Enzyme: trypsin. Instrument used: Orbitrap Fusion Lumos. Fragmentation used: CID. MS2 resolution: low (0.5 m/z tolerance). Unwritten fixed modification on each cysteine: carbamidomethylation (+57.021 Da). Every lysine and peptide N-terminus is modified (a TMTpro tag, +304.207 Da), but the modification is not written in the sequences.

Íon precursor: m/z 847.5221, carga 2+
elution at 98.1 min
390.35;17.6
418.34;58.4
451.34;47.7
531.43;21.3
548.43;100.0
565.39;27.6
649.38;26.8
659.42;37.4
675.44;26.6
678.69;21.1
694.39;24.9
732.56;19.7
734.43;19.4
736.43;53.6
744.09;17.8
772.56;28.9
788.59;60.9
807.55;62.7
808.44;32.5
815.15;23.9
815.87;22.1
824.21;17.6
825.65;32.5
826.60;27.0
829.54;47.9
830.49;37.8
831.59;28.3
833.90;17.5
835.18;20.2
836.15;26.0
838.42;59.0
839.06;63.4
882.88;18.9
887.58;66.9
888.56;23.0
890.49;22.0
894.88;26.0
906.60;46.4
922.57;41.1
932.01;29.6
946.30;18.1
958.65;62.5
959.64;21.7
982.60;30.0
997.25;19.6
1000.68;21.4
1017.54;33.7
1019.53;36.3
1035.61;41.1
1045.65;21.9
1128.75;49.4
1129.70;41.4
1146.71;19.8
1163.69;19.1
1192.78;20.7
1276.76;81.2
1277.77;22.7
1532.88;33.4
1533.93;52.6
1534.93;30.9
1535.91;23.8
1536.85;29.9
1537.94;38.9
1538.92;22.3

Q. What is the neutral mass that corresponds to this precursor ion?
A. Evaluating 2 × (m/z − 1.00728) gives 1693.030 Da.

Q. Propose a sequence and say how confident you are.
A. ILQLDLENK
Match probability: 99%
Next best: none close

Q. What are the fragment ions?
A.
1276.76,y8
887.58,b5
807.55,y4
838.42,precursor-H2O(2+)
418.34,b1
451.34,y1
922.57,y5
1035.61,y6
659.42,b3
808.44,y4 isotope
982.60,b6-H2O
772.56,b4
565.39,y2
694.39,y3
888.56,b5 isotope
1277.77,y8 isotope
1000.68,b6
531.43,b2
1146.71,y7-NH3
1163.69,y7
390.35,a1

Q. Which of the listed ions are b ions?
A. b1, b2, b3, b4, b5 and b6.